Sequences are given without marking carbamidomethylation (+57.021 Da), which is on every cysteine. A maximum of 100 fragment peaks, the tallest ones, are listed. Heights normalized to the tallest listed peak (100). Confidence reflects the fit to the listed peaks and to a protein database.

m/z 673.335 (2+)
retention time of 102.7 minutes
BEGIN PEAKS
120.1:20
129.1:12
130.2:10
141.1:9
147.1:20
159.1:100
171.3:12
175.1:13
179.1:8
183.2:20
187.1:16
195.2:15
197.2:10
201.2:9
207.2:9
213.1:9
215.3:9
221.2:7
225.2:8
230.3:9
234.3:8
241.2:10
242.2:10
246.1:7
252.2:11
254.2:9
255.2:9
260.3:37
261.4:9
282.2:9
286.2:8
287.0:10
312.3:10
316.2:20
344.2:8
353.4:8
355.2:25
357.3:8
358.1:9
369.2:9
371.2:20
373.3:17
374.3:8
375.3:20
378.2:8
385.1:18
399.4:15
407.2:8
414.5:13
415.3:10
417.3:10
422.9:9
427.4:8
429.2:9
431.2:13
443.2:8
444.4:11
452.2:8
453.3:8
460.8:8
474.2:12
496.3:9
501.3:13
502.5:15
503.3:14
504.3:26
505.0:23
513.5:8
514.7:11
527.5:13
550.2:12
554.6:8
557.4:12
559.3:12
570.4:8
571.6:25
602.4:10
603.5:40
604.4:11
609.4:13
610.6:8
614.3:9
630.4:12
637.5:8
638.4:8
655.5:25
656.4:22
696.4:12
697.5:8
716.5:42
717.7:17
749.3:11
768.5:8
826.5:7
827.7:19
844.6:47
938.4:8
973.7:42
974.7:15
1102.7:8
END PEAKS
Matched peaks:
844.6	y7
716.5	y6
973.7	y8
603.5	y5
260.3	y2
504.3	y4
355.2	b3-H2O
375.3	y3
147.1	y1
717.7	y6 M+1
373.3	b3
187.1	b2
502.5	b4
974.7	y8 M+1
630.4	b5
474.2	a4
604.4	y5 M+1
357.3	y3-H2O
826.5	y7-H2O
ID: ADWEQLVEDIK
Chance of being right: 0.99
Mods: none | Calculated monoisotopic mass: 1344.6561 Da | Share of listed intensity explained: 30% | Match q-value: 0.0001 | Protein match: Ribonucleoside-diphosphate reductase (DR_B0108, Q9RZL7) | Observed mass: 1344.655 Da | Stretches of unproven order: A1-D2

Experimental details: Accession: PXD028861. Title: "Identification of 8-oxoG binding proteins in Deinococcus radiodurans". In terms of species, the sample is from Deinococcus radiodurans R1 = ATCC 13939 = DSM 20539. Sample details: strain: R1 (ATCC 13939); material: whole-cell lysate; genotype: wild type; treatment: 8-oxoG-modified RNA bait; medium: TGY; time: harvested at OD600 0.8; extract: RNA affinity pull-down eluate. Enzyme used for proteolysis: trypsin. Precursors were fragmented using HCD. MS2 resolution: low (0.5 m/z tolerance).